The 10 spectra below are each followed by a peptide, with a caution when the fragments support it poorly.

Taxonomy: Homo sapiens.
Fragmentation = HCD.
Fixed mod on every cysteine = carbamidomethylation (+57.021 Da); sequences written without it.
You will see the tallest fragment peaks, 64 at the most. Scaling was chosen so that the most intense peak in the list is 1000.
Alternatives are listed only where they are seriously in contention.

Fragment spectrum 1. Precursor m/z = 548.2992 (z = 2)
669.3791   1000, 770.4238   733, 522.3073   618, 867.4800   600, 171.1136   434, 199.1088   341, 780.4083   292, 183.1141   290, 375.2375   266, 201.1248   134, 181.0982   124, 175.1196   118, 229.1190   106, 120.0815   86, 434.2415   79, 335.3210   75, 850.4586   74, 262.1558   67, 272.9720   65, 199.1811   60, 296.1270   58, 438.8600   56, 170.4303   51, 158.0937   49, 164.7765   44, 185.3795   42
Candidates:
1. IDPTFFLSR (very high)
Share of listed intensity explained: 82%
Assignments:
669.3791   1000 = y5, 770.4238   733 = y6, 522.3073   618 = y4, 867.4800   600 = y7, 171.1136   434 = int(PT-CO), 199.1088   341 = int(PT), 780.4083   292 = unassigned, 183.1141   290 = unassigned, 375.2375   266 = y3, 201.1248   134 = a2, 181.0982   124 = int(PT-H2O), 175.1196   118 = y1, 229.1190   106 = b2, 120.0815   86 = immonium F, 434.2415   79 = y7++, 335.3210   75 = unassigned, 850.4586   74 = y7-NH3, 262.1558   67 = y2, 272.9720   65 = unassigned, 199.1811   60 = unassigned, 296.1270   58 = unassigned, 438.8600   56 = unassigned, 170.4303   51 = unassigned, 158.0937   49 = y1-NH3, 164.7765   44 = unassigned, 185.3795   42 = unassigned

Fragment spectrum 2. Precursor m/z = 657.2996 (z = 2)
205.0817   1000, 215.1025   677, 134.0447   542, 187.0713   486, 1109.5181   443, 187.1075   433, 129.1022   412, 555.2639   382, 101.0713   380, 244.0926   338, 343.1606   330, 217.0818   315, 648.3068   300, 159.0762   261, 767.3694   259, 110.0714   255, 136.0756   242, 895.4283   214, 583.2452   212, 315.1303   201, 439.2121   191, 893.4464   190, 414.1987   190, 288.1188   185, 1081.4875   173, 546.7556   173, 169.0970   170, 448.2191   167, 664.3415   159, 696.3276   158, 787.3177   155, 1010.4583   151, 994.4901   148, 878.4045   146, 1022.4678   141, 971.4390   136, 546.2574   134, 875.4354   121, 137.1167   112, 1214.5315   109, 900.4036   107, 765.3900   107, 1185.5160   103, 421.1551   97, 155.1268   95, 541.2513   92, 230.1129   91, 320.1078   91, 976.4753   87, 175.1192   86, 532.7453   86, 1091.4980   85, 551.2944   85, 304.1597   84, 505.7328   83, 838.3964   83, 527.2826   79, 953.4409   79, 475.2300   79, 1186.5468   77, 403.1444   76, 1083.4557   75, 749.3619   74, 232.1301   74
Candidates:
1. VDQALHTQTDAD (very high)
Share of listed intensity explained: 67%
Protein: Thimet oligopeptidase (THOP1, P52888)
Assignments:
205.0817   1000 = y2, 215.1025   677 = b2, 134.0447   542 = y1, 187.0713   486 = y2-H2O, 1109.5181   443 = b10, 187.1075   433 = a2, 129.1022   412 = unassigned, 555.2639   382 = b10++, 101.0713   380 = immonium Q, 244.0926   338 = int(DQ), 343.1606   330 = b3, 217.0818   315 = int(TD), 648.3068   300 = unassigned, 159.0762   261 = unassigned, 767.3694   259 = unassigned, 110.0714   255 = immonium H, 136.0756   242 = unassigned, 895.4283   214 = unassigned, 583.2452   212 = unassigned, 315.1303   201 = int(DQA), 439.2121   191 = unassigned, 893.4464   190 = b8, 414.1987   190 = b4, 288.1188   185 = int(TDA), 1081.4875   173 = y10-H2O, 546.7556   173 = b10-NH3++, 169.0970   170 = unassigned, 448.2191   167 = unassigned, 664.3415   159 = b6, 696.3276   158 = unassigned, 787.3177   155 = y7, 1010.4583   151 = unassigned, 994.4901   148 = b9, 878.4045   146 = unassigned, 1022.4678   141 = unassigned, 971.4390   136 = y9, 546.2574   134 = b10-H2O++, 875.4354   121 = b8-H2O, 137.1167   112 = unassigned, 1214.5315   109 = y11, 900.4036   107 = y8, 765.3900   107 = b7, 1185.5160   103 = unassigned, 421.1551   97 = y4, 155.1268   95 = unassigned, 541.2513   92 = y10-H2O++, 230.1129   91 = int(TQ), 320.1078   91 = y3, 976.4753   87 = b9-H2O, 175.1192   86 = unassigned, 532.7453   86 = unassigned, 1091.4980   85 = b10-H2O, 551.2944   85 = unassigned, 304.1597   84 = unassigned, 505.7328   83 = unassigned, 838.3964   83 = unassigned, 527.2826   79 = b5, 953.4409   79 = y9-H2O, 475.2300   79 = unassigned, 1186.5468   77 = unassigned, 403.1444   76 = y4-H2O, 1083.4557   75 = unassigned, 749.3619   74 = unassigned, 232.1301   74 = unassigned

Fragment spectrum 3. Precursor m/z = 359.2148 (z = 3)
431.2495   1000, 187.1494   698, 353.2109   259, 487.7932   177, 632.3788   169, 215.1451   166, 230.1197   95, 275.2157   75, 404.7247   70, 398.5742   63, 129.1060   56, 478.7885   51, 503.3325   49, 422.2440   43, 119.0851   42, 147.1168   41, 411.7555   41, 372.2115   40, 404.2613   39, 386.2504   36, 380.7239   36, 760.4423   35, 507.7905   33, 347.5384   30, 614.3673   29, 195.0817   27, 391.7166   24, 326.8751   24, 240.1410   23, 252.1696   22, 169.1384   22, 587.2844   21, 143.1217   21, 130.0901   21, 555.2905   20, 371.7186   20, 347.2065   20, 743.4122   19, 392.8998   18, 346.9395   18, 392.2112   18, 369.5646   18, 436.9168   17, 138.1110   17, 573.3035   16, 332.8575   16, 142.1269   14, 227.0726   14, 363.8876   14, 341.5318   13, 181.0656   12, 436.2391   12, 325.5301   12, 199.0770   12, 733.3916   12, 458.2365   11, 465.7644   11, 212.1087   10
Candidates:
1. TLTEKVEKK (low)
2. TLEEIKSKK (very low)
More than one peptide fits the precursor and some of the fragments.
Assignments, taking the likeliest candidate:
431.2495   1000 = y7++, 187.1494   698 = unassigned, 353.2109   259 = p-H2O+++, 487.7932   177 = y8++, 632.3788   169 = unassigned, 215.1451   166 = unassigned, 230.1197   95 = unassigned, 275.2157   75 = unassigned, 404.7247   70 = unassigned, 398.5742   63 = unassigned, 129.1060   56 = unassigned, 478.7885   51 = y8-H2O++, 503.3325   49 = unassigned, 422.2440   43 = y7-H2O++, 119.0851   42 = unassigned, 147.1168   41 = unassigned, 411.7555   41 = unassigned, 372.2115   40 = y6-NH3++, 404.2613   39 = unassigned, 386.2504   36 = unassigned, 380.7239   36 = unassigned, 760.4423   35 = y6, 507.7905   33 = unassigned, 347.5384   30 = unassigned, 614.3673   29 = unassigned, 195.0817   27 = unassigned, 391.7166   24 = unassigned, 326.8751   24 = unassigned, 240.1410   23 = unassigned, 252.1696   22 = unassigned, 169.1384   22 = unassigned, 587.2844   21 = unassigned, 143.1217   21 = unassigned, 130.0901   21 = unassigned, 555.2905   20 = unassigned, 371.7186   20 = unassigned, 347.2065   20 = unassigned, 743.4122   19 = unassigned, 392.8998   18 = unassigned, 346.9395   18 = unassigned, 392.2112   18 = b7-H2O++, 369.5646   18 = unassigned, 436.9168   17 = unassigned, 138.1110   17 = unassigned, 573.3035   16 = unassigned, 332.8575   16 = unassigned, 142.1269   14 = unassigned, 227.0726   14 = unassigned, 363.8876   14 = unassigned, 341.5318   13 = unassigned, 181.0656   12 = unassigned, 436.2391   12 = unassigned, 325.5301   12 = unassigned, 199.0770   12 = unassigned, 733.3916   12 = unassigned, 458.2365   11 = unassigned, 465.7644   11 = unassigned, 212.1087   10 = unassigned

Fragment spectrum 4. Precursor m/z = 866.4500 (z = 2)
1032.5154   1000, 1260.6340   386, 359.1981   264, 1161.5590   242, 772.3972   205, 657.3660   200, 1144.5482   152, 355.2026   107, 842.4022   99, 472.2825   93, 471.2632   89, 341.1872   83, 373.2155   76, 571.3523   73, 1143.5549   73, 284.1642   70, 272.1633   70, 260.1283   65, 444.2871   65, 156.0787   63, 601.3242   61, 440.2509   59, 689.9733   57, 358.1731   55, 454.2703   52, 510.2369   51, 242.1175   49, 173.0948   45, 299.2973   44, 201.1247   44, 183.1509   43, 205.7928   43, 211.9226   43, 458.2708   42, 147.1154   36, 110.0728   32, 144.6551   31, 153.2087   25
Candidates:
1. ISTAVVEPYN[Deamidated]SVLTTH (very high)
Share of listed intensity explained: 80%
Protein: Tubulin alpha chain-like 3 (TUBAL3, A6NHL2)
Assignments:
1032.5154   1000 = y9, 1260.6340   386 = y11, 359.1981   264 = int(STAV), 1161.5590   242 = y10, 772.3972   205 = y7, 657.3660   200 = y6, 1144.5482   152 = unassigned, 355.2026   107 = b4-H2O, 842.4022   99 = unassigned, 472.2825   93 = b5, 471.2632   89 = y4, 341.1872   83 = unassigned, 373.2155   76 = b4, 571.3523   73 = b6, 1143.5549   73 = y10-H2O, 284.1642   70 = b3-H2O, 272.1633   70 = int(TAV), 260.1283   65 = int(STA), 444.2871   65 = a5, 156.0787   63 = y1, 601.3242   61 = unassigned, 440.2509   59 = unassigned, 689.9733   57 = unassigned, 358.1731   55 = y3, 454.2703   52 = b5-H2O, 510.2369   51 = unassigned, 242.1175   49 = int(STA-H2O), 173.0948   45 = int(TA), 299.2973   44 = unassigned, 201.1247   44 = b2, 183.1509   43 = unassigned, 205.7928   43 = unassigned, 211.9226   43 = unassigned, 458.2708   42 = unassigned, 147.1154   36 = unassigned, 110.0728   32 = immonium H, 144.6551   31 = unassigned, 153.2087   25 = unassigned

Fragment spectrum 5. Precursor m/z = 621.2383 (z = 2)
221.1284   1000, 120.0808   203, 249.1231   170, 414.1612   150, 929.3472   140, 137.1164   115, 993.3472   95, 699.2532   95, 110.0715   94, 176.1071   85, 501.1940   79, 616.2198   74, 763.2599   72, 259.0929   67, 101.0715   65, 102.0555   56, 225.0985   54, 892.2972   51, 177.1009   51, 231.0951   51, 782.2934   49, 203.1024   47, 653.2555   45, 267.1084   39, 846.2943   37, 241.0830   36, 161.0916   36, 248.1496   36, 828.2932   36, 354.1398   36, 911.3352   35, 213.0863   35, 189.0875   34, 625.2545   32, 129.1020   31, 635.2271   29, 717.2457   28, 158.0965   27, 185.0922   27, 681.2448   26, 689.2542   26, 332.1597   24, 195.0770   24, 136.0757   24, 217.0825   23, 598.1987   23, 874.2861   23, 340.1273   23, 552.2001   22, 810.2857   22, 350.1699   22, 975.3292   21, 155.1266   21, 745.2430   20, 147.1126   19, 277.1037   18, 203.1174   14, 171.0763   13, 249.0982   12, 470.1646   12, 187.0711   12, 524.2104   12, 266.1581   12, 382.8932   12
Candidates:
1. TFTEM[Oxidation]DSHEE (very high)
Share of listed intensity explained: 71%
Protein: Coatomer subunit delta (ARCN1, P48444)
Assignments:
221.1284   1000 = a2, 120.0808   203 = immonium F, 249.1231   170 = b2, 414.1612   150 = y3, 929.3472   140 = y8-CH4SO, 137.1164   115 = unassigned, 993.3472   95 = y8, 699.2532   95 = y6-CH4SO, 110.0715   94 = immonium H, 176.1071   85 = unassigned, 501.1940   79 = y4, 616.2198   74 = y5, 763.2599   72 = y6, 259.0929   67 = y2-H2O, 101.0715   65 = unassigned, 102.0555   56 = immonium E, 225.0985   54 = int(SH), 892.2972   51 = y7, 177.1009   51 = unassigned, 231.0951   51 = int(TE), 782.2934   49 = unassigned, 203.1024   47 = int(TE-CO), 653.2555   45 = unassigned, 267.1084   39 = int(HE), 846.2943   37 = unassigned, 241.0830   36 = unassigned, 161.0916   36 = unassigned, 248.1496   36 = unassigned, 828.2932   36 = unassigned, 354.1398   36 = int(SHE), 911.3352   35 = unassigned, 213.0863   35 = int(TE-H2O), 189.0875   34 = unassigned, 625.2545   32 = unassigned, 129.1020   31 = unassigned, 635.2271   29 = unassigned, 717.2457   28 = unassigned, 158.0965   27 = unassigned, 185.0922   27 = unassigned, 681.2448   26 = unassigned, 689.2542   26 = unassigned, 332.1597   24 = b3-H2O, 195.0770   24 = unassigned, 136.0757   24 = unassigned, 217.0825   23 = unassigned, 598.1987   23 = unassigned, 874.2861   23 = y7-H2O, 340.1273   23 = int(DSH), 552.2001   22 = unassigned, 810.2857   22 = unassigned, 350.1699   22 = b3, 975.3292   21 = y8-H2O, 155.1266   21 = unassigned, 745.2430   20 = y6-H2O, 147.1126   19 = unassigned, 277.1037   18 = y2, 203.1174   14 = unassigned, 171.0763   13 = unassigned, 249.0982   12 = int(HE-H2O), 470.1646   12 = unassigned, 187.0711   12 = unassigned, 524.2104   12 = unassigned, 266.1581   12 = unassigned, 382.8932   12 = unassigned

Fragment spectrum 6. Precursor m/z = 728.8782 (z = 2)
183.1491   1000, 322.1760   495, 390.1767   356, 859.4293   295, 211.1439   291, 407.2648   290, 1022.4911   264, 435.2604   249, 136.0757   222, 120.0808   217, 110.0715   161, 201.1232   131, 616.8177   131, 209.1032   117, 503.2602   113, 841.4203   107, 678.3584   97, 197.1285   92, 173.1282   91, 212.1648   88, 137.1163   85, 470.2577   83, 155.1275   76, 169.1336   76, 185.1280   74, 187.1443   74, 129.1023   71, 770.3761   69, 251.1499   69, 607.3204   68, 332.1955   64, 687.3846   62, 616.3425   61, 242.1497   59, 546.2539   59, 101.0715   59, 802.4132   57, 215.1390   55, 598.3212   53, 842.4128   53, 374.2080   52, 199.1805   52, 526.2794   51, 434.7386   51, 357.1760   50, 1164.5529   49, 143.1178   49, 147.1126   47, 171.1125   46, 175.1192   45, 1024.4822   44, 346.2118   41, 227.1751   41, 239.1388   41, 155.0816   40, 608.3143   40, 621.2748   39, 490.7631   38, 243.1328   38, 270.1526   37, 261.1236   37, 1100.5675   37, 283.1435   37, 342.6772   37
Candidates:
1. [Gln->pyro-Glu]-QLPIYGDAIIHAY (very high)
Share of listed intensity explained: 44%
Protein: Unconventional myosin-Vc (MYO5C, Q9NQX4)
Assignments:
183.1491   1000 = unassigned, 322.1760   495 = b3, 390.1767   356 = y3, 859.4293   295 = y8, 211.1439   291 = unassigned, 407.2648   290 = a4, 1022.4911   264 = y9, 435.2604   249 = b4, 136.0757   222 = immonium Y, 120.0808   217 = unassigned, 110.0715   161 = immonium H, 201.1232   131 = unassigned, 616.8177   131 = y11++, 209.1032   117 = unassigned, 503.2602   113 = y4, 841.4203   107 = unassigned, 678.3584   97 = unassigned, 197.1285   92 = a2, 173.1282   91 = unassigned, 212.1648   88 = unassigned, 137.1163   85 = unassigned, 470.2577   83 = unassigned, 155.1275   76 = unassigned, 169.1336   76 = unassigned, 185.1280   74 = unassigned, 187.1443   74 = unassigned, 129.1023   71 = unassigned, 770.3761   69 = b7, 251.1499   69 = unassigned, 607.3204   68 = unassigned, 332.1955   64 = unassigned, 687.3846   62 = y6, 616.3425   61 = y5, 242.1497   59 = unassigned, 546.2539   59 = int(PIYGD), 101.0715   59 = immonium Q, 802.4132   57 = y7, 215.1390   55 = unassigned, 598.3212   53 = b5, 842.4128   53 = unassigned, 374.2080   52 = int(PIY), 199.1805   52 = unassigned, 526.2794   51 = unassigned, 434.7386   51 = unassigned, 357.1760   50 = int(GDAI), 1164.5529   49 = unassigned, 143.1178   49 = unassigned, 147.1126   47 = unassigned, 171.1125   46 = unassigned, 175.1192   45 = unassigned, 1024.4822   44 = unassigned, 346.2118   41 = unassigned, 227.1751   41 = unassigned, 239.1388   41 = unassigned, 155.0816   40 = unassigned, 608.3143   40 = unassigned, 621.2748   39 = unassigned, 490.7631   38 = unassigned, 243.1328   38 = unassigned, 270.1526   37 = unassigned, 261.1236   37 = unassigned, 1100.5675   37 = unassigned, 283.1435   37 = unassigned, 342.6772   37 = unassigned

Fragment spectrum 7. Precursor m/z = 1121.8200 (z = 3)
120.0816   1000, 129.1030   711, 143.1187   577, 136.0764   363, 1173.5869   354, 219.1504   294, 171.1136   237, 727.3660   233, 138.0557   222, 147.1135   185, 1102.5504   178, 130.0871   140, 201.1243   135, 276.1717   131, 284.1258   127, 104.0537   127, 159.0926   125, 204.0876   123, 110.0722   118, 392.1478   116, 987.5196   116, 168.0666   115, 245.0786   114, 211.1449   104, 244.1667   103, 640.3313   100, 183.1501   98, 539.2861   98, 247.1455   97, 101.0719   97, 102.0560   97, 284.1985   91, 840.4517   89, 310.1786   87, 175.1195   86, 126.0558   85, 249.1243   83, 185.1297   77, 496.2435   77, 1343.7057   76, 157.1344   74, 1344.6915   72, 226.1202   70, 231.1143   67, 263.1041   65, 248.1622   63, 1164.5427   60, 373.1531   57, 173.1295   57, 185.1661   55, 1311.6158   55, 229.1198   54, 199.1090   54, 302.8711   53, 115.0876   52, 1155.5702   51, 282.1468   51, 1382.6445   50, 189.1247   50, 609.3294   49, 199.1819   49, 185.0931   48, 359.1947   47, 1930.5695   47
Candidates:
1. CCILDERFGSYCPTTCGIADFLSTYQTK (high)
Share of listed intensity explained: 45%
Protein: Fibrinogen gamma chain (FGG, P02679)
Assignments:
120.0816   1000 = immonium F, 129.1030   711 = y1-H2O, 143.1187   577 = unassigned, 136.0764   363 = immonium Y, 1173.5869   354 = y10, 219.1504   294 = unassigned, 171.1136   237 = unassigned, 727.3660   233 = y6, 138.0557   222 = unassigned, 147.1135   185 = y1, 1102.5504   178 = y9, 130.0871   140 = y1-NH3, 201.1243   135 = unassigned, 276.1717   131 = unassigned, 284.1258   127 = unassigned, 104.0537   127 = unassigned, 159.0926   125 = unassigned, 204.0876   123 = unassigned, 110.0722   118 = unassigned, 392.1478   116 = unassigned, 987.5196   116 = y8, 168.0666   115 = unassigned, 245.0786   114 = unassigned, 211.1449   104 = unassigned, 244.1667   103 = unassigned, 640.3313   100 = y5, 183.1501   98 = unassigned, 539.2861   98 = y4, 247.1455   97 = unassigned, 101.0719   97 = immonium Q, 102.0560   97 = immonium E, 284.1985   91 = unassigned, 840.4517   89 = y7, 310.1786   87 = unassigned, 175.1195   86 = unassigned, 126.0558   85 = unassigned, 249.1243   83 = unassigned, 185.1297   77 = unassigned, 496.2435   77 = unassigned, 1343.7057   76 = unassigned, 157.1344   74 = unassigned, 1344.6915   72 = unassigned, 226.1202   70 = unassigned, 231.1143   67 = unassigned, 263.1041   65 = unassigned, 248.1622   63 = y2, 1164.5427   60 = unassigned, 373.1531   57 = unassigned, 173.1295   57 = unassigned, 185.1661   55 = unassigned, 1311.6158   55 = unassigned, 229.1198   54 = unassigned, 199.1090   54 = unassigned, 302.8711   53 = unassigned, 115.0876   52 = unassigned, 1155.5702   51 = y10-H2O, 282.1468   51 = unassigned, 1382.6445   50 = unassigned, 189.1247   50 = unassigned, 609.3294   49 = unassigned, 199.1819   49 = unassigned, 185.0931   48 = unassigned, 359.1947   47 = y3-NH3, 1930.5695   47 = unassigned

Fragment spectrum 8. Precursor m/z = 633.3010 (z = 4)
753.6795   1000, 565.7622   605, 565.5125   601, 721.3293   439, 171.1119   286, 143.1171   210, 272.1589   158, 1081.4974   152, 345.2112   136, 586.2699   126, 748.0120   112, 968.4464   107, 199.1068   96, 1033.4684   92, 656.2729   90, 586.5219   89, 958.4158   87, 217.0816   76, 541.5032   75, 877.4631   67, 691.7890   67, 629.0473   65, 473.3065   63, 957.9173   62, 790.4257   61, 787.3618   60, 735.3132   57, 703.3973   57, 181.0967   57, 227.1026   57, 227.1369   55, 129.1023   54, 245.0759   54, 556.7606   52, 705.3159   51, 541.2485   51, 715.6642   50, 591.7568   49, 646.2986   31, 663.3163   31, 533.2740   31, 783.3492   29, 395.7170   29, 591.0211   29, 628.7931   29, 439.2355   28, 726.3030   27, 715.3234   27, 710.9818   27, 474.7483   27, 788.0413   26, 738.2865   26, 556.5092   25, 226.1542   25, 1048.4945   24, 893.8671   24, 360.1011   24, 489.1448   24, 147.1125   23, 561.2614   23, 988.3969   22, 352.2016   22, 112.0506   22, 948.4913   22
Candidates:
1. GLTPPEGGAGDRSEEEASSTEKPTK (high)
Share of listed intensity explained: 73%
Protein: Nucleolar protein 12 (NOL12, Q9UGY1)
Assignments:
753.6795   1000 = y22+++, 565.7622   605 = y22++++ M+1, 565.5125   601 = y22++++, 721.3293   439 = y21+++, 171.1119   286 = b2, 143.1171   210 = a2, 272.1589   158 = b3, 1081.4974   152 = y21++, 345.2112   136 = y3, 586.2699   126 = unassigned, 748.0120   112 = unassigned, 968.4464   107 = y19++, 199.1068   96 = int(TP), 1033.4684   92 = unassigned, 656.2729   90 = unassigned, 586.5219   89 = unassigned, 958.4158   87 = unassigned, 217.0816   76 = int(SE), 541.5032   75 = unassigned, 877.4631   67 = y8, 691.7890   67 = unassigned, 629.0473   65 = p-NH3++++, 473.3065   63 = y4, 957.9173   62 = unassigned, 790.4257   61 = y7, 787.3618   60 = y23+++, 735.3132   57 = unassigned, 703.3973   57 = y6, 181.0967   57 = int(TP-H2O), 227.1026   57 = int(PE), 227.1369   55 = unassigned, 129.1023   54 = y1-H2O, 245.0759   54 = unassigned, 556.7606   52 = unassigned, 705.3159   51 = unassigned, 541.2485   51 = unassigned, 715.6642   50 = unassigned, 591.7568   49 = unassigned, 646.2986   31 = unassigned, 663.3163   31 = unassigned, 533.2740   31 = unassigned, 783.3492   29 = unassigned, 395.7170   29 = y7++, 591.0211   29 = unassigned, 628.7931   29 = p-H2O++++, 439.2355   28 = y8++, 726.3030   27 = unassigned, 715.3234   27 = unassigned, 710.9818   27 = unassigned, 474.7483   27 = y9++, 788.0413   26 = unassigned, 738.2865   26 = unassigned, 556.5092   25 = unassigned, 226.1542   25 = int(KP), 1048.4945   24 = unassigned, 893.8671   24 = unassigned, 360.1011   24 = unassigned, 489.1448   24 = unassigned, 147.1125   23 = y1, 561.2614   23 = unassigned, 988.3969   22 = unassigned, 352.2016   22 = y6++, 112.0506   22 = unassigned, 948.4913   22 = y9

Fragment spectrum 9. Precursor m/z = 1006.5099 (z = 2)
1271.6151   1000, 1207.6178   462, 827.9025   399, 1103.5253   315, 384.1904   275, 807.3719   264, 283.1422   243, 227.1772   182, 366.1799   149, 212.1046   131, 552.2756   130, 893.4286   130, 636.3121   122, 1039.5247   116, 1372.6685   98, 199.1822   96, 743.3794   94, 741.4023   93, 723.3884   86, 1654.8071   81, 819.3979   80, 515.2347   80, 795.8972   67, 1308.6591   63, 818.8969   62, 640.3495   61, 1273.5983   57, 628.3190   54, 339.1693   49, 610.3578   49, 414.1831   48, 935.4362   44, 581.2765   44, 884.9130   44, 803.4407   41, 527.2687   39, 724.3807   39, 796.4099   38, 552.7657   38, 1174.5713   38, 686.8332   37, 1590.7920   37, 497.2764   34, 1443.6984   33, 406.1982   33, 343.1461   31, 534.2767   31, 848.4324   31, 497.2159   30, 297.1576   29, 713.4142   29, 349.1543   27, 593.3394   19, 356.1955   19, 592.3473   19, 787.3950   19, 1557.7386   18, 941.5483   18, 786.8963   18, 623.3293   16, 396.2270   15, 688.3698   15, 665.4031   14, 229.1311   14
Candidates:
1. LIMPNATPAPAQPESTAM[Oxidation]R (very high)
Share of listed intensity explained: 81%
Protein: Peptidase inhibitor R3HDML (R3HDML, Q9H3Y0)
Assignments:
1271.6151   1000 = y12, 1207.6178   462 = y12-CH4SO, 827.9025   399 = y16++, 1103.5253   315 = y10, 384.1904   275 = int(PNAT), 807.3719   264 = y7, 283.1422   243 = int(PNA), 227.1772   182 = b2, 366.1799   149 = unassigned, 212.1046   131 = int(PN), 552.2756   130 = unassigned, 893.4286   130 = y17++, 636.3121   122 = y12++, 1039.5247   116 = y10-CH4SO, 1372.6685   98 = y13, 199.1822   96 = a2, 743.3794   94 = y7-CH4SO, 741.4023   93 = b7, 723.3884   86 = b7-H2O, 1654.8071   81 = y16, 819.3979   80 = y16-NH3++, 515.2347   80 = unassigned, 795.8972   67 = unassigned, 1308.6591   63 = y13-CH4SO, 818.8969   62 = y16-H2O++, 640.3495   61 = b6, 1273.5983   57 = unassigned, 628.3190   54 = unassigned, 339.1693   49 = unassigned, 610.3578   49 = unassigned, 414.1831   48 = int(MPNA), 935.4362   44 = y8, 581.2765   44 = y5, 884.9130   44 = y17-NH3++, 803.4407   41 = unassigned, 527.2687   39 = unassigned, 724.3807   39 = b7-NH3, 796.4099   38 = unassigned, 552.7657   38 = unassigned, 1174.5713   38 = y11, 686.8332   37 = y13++, 1590.7920   37 = y16-CH4SO, 497.2764   34 = unassigned, 1443.6984   33 = y14, 406.1982   33 = unassigned, 343.1461   31 = int(MPN), 534.2767   31 = unassigned, 848.4324   31 = unassigned, 497.2159   30 = unassigned, 297.1576   29 = int(PAQ), 713.4142   29 = unassigned, 349.1543   27 = unassigned, 593.3394   19 = unassigned, 356.1955   19 = unassigned, 592.3473   19 = unassigned, 787.3950   19 = unassigned, 1557.7386   18 = y15, 941.5483   18 = unassigned, 786.8963   18 = unassigned, 623.3293   16 = b6-NH3, 396.2270   15 = unassigned, 688.3698   15 = unassigned, 665.4031   14 = unassigned, 229.1311   14 = unassigned

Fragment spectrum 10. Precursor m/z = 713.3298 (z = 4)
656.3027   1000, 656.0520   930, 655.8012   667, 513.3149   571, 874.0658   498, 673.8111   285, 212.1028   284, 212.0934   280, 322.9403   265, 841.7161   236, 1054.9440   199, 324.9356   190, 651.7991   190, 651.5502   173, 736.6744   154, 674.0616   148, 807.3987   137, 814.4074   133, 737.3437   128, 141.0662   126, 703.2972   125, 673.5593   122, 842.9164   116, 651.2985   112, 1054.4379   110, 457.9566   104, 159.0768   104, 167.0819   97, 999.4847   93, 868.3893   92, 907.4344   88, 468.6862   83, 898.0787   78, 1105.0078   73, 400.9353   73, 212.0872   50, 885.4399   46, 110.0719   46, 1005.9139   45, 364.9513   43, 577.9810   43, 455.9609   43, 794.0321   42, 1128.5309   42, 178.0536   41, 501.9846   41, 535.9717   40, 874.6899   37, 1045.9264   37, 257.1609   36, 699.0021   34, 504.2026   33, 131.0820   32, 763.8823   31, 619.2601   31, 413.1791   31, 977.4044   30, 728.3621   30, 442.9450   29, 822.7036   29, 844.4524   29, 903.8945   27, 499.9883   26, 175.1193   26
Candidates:
1. ASAPGSGNPCHEASAAQKENAGEDPGLAR picked at isotope +1 (high)
Share of listed intensity explained: 66%
Protein: Dermcidin (DCD, P81605)
Assignments:
656.3027   1000 = y26++++ M+2, 656.0520   930 = y26++++ M+1, 655.8012   667 = y26++++, 513.3149   571 = y5, 874.0658   498 = y26+++, 673.8111   285 = y27++++ M+1, 212.1028   284 = b3-H2O, 212.0934   280 = unassigned, 322.9403   265 = unassigned, 841.7161   236 = y25+++, 1054.9440   199 = unassigned, 324.9356   190 = unassigned, 651.7991   190 = unassigned, 651.5502   173 = unassigned, 736.6744   154 = y21+++, 674.0616   148 = y27++++ M+2, 807.3987   137 = y16++, 814.4074   133 = y8, 737.3437   128 = unassigned, 141.0662   126 = b2-H2O, 703.2972   125 = unassigned, 673.5593   122 = y27++++, 842.9164   116 = y17++, 651.2985   112 = unassigned, 1054.4379   110 = unassigned, 457.9566   104 = unassigned, 159.0768   104 = b2, 167.0819   97 = unassigned, 999.4847   93 = y10, 868.3893   92 = unassigned, 907.4344   88 = y18++, 468.6862   83 = unassigned, 898.0787   78 = unassigned, 1105.0078   73 = unassigned, 400.9353   73 = unassigned, 212.0872   50 = unassigned, 885.4399   46 = y9, 110.0719   46 = immonium H, 1005.9139   45 = unassigned, 364.9513   43 = unassigned, 577.9810   43 = unassigned, 455.9609   43 = unassigned, 794.0321   42 = unassigned, 1128.5309   42 = y11, 178.0536   41 = unassigned, 501.9846   41 = unassigned, 535.9717   40 = unassigned, 874.6899   37 = unassigned, 1045.9264   37 = unassigned, 257.1609   36 = y5++, 699.0021   34 = unassigned, 504.2026   33 = unassigned, 131.0820   32 = a2, 763.8823   31 = y15++, 619.2601   31 = unassigned, 413.1791   31 = int(PGSGN), 977.4044   30 = unassigned, 728.3621   30 = y14++, 442.9450   29 = unassigned, 822.7036   29 = y24+++, 844.4524   29 = unassigned, 903.8945   27 = unassigned, 499.9883   26 = unassigned, 175.1193   26 = y1